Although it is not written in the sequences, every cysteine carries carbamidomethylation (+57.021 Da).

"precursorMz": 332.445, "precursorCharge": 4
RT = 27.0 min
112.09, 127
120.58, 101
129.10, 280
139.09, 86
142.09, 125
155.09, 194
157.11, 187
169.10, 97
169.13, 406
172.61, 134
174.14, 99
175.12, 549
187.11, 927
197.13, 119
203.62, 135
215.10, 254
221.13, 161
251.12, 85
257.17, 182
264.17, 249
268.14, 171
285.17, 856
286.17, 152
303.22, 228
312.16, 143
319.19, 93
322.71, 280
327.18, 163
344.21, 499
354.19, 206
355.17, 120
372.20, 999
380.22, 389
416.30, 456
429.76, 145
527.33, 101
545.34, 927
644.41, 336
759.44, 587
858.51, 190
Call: RQSPVDVELKR, 99%
Modified residues: none; Elemental formula: C56H99N19O18; Backbone bonds with an ion: 9 of 10; Taxon: Homo sapiens; Measured neutral mass: 1325.751 Da; Stretches of unproven order: R1-Q2
Assigned peaks: 372.20 [b3], 187.11 [internal VD-CO], 545.34 [y4], 285.17 [b2], 759.44 [y6], 175.12 [y1], 344.21 [a3], 416.30 [y3], 169.13 [internal PV-CO], 380.22 [y6²⁺], 644.41 [y5], 322.71 [y5²⁺], 215.10 [internal VD], 264.17 [y4-H2O²⁺], 303.22 [y2], 354.19 [b3-H2O], 858.51 [y7], 157.11 [y1-H2O], 257.17 [a2], 268.14 [b2-NH3], 429.76 [y7²⁺], 312.16 [internal PVD], 112.09 [Imm-R-NH3], 355.17 [b3-NH3], 197.13 [internal PV], 527.33 [y4-H2O], 319.19 [y8³⁺]

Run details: The sample derives from Homo sapiens. Proteins were cut into peptides with trypsin. The method of fragmentation was HCD.